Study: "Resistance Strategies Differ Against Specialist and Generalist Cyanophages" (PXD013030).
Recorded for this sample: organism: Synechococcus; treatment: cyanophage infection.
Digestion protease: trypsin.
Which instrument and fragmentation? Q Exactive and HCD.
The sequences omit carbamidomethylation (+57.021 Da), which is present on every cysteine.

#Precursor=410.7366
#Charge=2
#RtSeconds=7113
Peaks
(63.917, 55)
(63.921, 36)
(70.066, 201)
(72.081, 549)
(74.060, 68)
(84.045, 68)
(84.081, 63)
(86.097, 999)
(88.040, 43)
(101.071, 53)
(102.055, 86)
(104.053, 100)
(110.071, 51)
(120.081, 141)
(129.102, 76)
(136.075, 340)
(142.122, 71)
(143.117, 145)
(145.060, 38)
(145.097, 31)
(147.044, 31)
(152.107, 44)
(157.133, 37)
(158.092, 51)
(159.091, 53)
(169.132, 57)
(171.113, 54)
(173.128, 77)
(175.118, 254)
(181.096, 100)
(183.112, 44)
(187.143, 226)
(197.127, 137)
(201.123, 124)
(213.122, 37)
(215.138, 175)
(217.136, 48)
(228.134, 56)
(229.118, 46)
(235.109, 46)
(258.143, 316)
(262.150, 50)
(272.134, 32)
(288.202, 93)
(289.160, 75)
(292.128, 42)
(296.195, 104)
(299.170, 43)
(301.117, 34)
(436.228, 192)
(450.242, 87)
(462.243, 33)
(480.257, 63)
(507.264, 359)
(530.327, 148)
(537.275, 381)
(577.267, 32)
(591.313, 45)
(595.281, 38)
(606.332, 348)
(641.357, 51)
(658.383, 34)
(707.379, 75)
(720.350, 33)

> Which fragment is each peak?
175.12: y1+ | 289.16: y3+ | 436.23: y4+ | 507.26: y5+ | 606.33: y6+ | 707.38: y7+ | 215.14: b2+ | 158.09: y1-NH3+ | 272.13: y3-NH3+ | 197.13: b2-H2O+ | 296.20: b3-H2O+ | 187.14: a2+ | 143.12: int. VA-CO | 171.11: int. VA | 173.13: int. TV-CO | 183.11: int. TV-H2O | 201.12: int. TV | 72.08: imm V | 74.06: imm T | 86.10: imm L/I | 120.08: imm F

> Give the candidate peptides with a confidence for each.
LTVAFGGR, 99%

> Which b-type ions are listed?
b2.